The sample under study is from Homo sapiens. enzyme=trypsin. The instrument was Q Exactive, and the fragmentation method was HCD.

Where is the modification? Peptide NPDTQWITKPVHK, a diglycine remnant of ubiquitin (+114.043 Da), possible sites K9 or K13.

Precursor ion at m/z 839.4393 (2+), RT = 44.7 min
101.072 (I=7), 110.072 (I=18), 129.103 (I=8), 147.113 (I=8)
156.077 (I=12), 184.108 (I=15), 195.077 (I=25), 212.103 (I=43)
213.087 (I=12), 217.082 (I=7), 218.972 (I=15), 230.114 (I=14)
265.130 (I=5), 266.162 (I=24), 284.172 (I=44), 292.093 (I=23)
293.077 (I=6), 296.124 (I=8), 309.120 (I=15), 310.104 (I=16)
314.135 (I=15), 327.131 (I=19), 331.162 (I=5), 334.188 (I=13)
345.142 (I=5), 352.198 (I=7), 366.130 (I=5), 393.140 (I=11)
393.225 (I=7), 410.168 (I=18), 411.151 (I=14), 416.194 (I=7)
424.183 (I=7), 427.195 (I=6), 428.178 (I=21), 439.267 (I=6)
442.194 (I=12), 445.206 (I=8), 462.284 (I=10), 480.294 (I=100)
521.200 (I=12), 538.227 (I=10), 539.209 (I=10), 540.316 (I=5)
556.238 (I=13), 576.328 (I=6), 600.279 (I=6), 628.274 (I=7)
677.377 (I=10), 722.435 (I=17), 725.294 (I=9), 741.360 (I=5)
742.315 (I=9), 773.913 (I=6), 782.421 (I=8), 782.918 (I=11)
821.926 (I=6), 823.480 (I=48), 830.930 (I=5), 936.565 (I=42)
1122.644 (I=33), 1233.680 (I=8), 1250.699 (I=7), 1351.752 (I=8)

The observation of y1+ at 147.113, y2+ at 284.172 and y4+ at 480.294 is consistent with K9 and inconsistent with K13. It is on K9, making the peptide NPDTQWITK[GG]PVHK.

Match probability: 99%
What each peak is: imm(Q) = 101.07, imm(H) = 110.07, y1-H2O+ = 129.10, y1+ = 147.11, a2+ = 184.11, b2-NH3+ = 195.08, b2+ = 212.10, PD internal = 213.09, DT internal = 217.08, TQ internal = 230.11, y2-H2O+ = 266.16, y2+ = 284.17, PDT-H2O internal = 296.12, b3-H2O+ = 309.12, b3-NH3+ = 310.10, PDT internal = 314.14, b3+ = 327.13, PVH internal = 334.19, DTQ internal = 345.14, b4-H2O+ = 410.17, b4-NH3+ = 411.15, TQW internal = 416.19, b4+ = 428.18, K[GG]PV internal = 439.27, PDTQ internal = 442.19, y4-H2O+ = 462.28, y4+ = 480.29, b5-H2O+ = 538.23, b5-NH3+ = 539.21, TK[GG]PV internal = 540.32, b5+ = 556.24, K[GG]PVH internal = 576.33, PDTQW internal = 628.27, y5+ = 722.44, b6-NH3+ = 725.29, PDTQWI internal = 741.36, b6+ = 742.32, y12-NH3++ = 773.91, y12++ = 782.42, y12++ 13C = 782.92, y6+ = 823.48, parent-NH3++ = 830.93, y7+ = 936.57, y8+ = 1122.64, y9-NH3+ = 1233.68, y9+ = 1250.70, y10+ = 1351.75